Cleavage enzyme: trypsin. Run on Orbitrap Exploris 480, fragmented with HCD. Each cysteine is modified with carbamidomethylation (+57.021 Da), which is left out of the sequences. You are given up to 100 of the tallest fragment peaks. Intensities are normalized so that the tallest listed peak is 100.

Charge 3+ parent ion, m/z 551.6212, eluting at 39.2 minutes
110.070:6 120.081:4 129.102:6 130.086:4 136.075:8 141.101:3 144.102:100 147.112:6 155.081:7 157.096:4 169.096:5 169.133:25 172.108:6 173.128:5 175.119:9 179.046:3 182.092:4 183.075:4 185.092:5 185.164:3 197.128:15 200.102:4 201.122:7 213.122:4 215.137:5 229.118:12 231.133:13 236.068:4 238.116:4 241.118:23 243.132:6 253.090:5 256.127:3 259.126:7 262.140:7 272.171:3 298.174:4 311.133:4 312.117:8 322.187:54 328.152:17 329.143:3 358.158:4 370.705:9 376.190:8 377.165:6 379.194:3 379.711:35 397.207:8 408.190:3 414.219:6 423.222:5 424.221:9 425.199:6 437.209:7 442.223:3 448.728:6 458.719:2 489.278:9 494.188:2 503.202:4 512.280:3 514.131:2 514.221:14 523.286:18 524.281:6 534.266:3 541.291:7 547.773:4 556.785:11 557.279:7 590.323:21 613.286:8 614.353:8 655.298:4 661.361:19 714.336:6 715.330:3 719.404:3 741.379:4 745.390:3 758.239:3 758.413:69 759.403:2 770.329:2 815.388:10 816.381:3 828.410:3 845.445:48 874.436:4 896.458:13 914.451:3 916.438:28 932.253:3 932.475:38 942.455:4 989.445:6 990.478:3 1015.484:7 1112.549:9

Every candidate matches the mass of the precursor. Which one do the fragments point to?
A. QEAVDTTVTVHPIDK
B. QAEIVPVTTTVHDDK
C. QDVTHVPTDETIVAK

B - QAEIVPVTTTVHDDK. b and y ions matched in the spectrum: 3 for A, 15 for B and 1 for C.

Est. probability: 99%
Labelled peaks: {"147.112": "y1", "262.140": "y2", "377.165": "y3", "514.221": "y4", "613.286": "y5", "714.336": "y6", "815.388": "y7", "408.190": "y7++", "916.438": "y8", "458.719": "y8++", "1015.484": "y9", "1112.549": "y10", "556.785": "y10++", "200.102": "b2", "329.143": "b3", "442.223": "b4", "541.291": "b5", "129.102": "y1-H2O", "130.086": "y1-NH3", "547.773": "y10-H2O++", "182.092": "b2-H2O", "183.075": "b2-NH3", "311.133": "b3-H2O", "312.117": "b3-NH3", "424.221": "b4-H2O", "425.199": "b4-NH3", "523.286": "b5-H2O", "719.404": "b7-H2O", "172.108": "a2", "298.174": "int(PVT)", "110.070": "immonium H"}